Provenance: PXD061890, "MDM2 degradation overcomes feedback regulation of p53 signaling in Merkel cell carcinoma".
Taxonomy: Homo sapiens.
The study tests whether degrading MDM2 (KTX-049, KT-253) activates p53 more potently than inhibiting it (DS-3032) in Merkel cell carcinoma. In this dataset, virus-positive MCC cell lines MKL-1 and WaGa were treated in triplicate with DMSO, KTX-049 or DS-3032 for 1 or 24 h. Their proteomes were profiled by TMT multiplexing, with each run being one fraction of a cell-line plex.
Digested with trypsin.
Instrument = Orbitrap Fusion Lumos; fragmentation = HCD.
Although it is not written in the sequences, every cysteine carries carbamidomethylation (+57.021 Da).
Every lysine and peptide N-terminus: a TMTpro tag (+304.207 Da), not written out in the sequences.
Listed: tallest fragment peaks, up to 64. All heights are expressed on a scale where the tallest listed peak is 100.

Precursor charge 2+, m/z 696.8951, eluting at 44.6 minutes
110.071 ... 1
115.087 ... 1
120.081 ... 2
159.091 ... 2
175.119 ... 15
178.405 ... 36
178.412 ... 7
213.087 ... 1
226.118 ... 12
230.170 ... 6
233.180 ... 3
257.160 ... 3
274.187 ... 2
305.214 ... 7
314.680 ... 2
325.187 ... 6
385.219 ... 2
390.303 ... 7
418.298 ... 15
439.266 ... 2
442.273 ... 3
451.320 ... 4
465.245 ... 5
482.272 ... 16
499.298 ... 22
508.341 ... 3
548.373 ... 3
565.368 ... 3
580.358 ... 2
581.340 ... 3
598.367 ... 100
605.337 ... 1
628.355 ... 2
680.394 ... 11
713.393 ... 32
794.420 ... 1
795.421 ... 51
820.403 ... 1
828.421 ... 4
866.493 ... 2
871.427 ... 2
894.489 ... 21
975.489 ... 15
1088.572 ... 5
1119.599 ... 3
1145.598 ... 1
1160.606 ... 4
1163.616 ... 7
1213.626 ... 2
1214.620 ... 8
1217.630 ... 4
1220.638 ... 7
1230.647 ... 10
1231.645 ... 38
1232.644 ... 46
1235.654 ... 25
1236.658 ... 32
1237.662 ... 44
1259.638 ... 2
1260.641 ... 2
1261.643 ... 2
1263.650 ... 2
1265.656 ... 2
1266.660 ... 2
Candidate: LFDDVPQVR
Posterior probability: 0.99
Modified residues: only the fixed ones
Molecular formula: C57[13C]7H102N14[15N]2O18
Theoretical neutral mass: 1391.7734 Da
Precursor error: +1.6 ppm
Backbone bonds with an ion: 7 of 8
Source protein: Dynein axonemal assembly factor 5 (DNAAF5, Q86Y56)
Location: 254-262
Protein's organism: Homo sapiens
Residues whose order the peaks leave open: P6-Q7
Explained peaks: 120.081 (imm F) | 175.119 (y1) | 226.118 (int. PQ) | 257.160 (y2-NH3) | 274.187 (y2) | 305.214 (whole tag) | 325.187 (int. VPQ) | 385.219 (y3-NH3) | 390.303 (a1) | 418.298 (b1) | 482.272 (y4-NH3) | 499.298 (y4) | 565.368 (b2) | 581.340 (y5-NH3) | 598.367 (y5) | 680.394 (b3) | 713.393 (y6) | 795.421 (b4) | 828.421 (y7) | 866.493 (a5) | 894.489 (b5) | 975.489 (y8) | 1119.599 (b7)